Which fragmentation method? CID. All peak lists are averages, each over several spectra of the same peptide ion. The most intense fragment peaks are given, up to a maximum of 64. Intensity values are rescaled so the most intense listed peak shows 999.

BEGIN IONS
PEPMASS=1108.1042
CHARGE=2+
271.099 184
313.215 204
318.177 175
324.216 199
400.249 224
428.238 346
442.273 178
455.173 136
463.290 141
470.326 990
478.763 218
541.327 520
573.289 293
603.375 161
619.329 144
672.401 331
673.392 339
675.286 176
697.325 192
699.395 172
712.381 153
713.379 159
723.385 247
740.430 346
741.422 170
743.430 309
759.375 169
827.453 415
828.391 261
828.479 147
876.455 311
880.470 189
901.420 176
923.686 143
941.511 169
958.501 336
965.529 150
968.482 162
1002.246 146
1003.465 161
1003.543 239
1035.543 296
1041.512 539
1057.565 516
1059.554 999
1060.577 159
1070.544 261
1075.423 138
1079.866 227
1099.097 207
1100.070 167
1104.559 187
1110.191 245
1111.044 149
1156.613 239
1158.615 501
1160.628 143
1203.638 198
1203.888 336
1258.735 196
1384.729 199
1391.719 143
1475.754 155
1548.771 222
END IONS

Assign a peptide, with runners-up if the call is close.
LSNLLQASMVVGC(cam)VAAMPLLK, near certain, 99%

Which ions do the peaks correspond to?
{"470.326": "y4", "672.401": "y6", "743.430": "y7", "1059.554": "y10", "1158.615": "y11", "1475.754": "y14", "428.238": "b4", "541.327": "b5", "740.430": "b7", "827.453": "b8", "958.501": "b9", "1057.565": "b10", "1156.613": "b11", "723.385": "b7-NH3", "400.249": "a4", "1099.097": "p-H2O++", "741.422": "b7 iso1"}